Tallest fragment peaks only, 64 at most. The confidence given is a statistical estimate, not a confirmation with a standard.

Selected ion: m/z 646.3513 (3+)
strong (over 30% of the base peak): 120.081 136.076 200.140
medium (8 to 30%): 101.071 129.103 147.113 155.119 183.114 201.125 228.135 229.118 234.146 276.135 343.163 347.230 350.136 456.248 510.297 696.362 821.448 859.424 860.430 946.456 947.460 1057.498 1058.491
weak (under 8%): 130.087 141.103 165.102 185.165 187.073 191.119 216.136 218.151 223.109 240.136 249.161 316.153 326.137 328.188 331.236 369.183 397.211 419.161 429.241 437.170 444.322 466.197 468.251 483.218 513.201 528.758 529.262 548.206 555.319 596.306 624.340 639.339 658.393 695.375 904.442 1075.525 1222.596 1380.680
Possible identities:
1) AGHGLGTYFLVYEALVAR: low
Neutral mass: 1936.032 Da
Annotated peaks:
101.071  a2
120.081  F immonium
136.076  Y immonium
228.135  int. GLG
658.393  y6
821.448  y7
904.442  b9

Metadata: The analysed material came from Saccharomyces cerevisiae. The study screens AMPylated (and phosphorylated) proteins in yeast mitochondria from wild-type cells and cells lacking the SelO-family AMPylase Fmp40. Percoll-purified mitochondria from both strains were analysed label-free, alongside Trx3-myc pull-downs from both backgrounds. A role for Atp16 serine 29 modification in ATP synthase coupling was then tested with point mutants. Sample details: material: mitochondria; genotype: wild type; method: Orbitrap Exploris 480, DDA positive mode. Proteolysis: trypsin. Fragmented by HCD.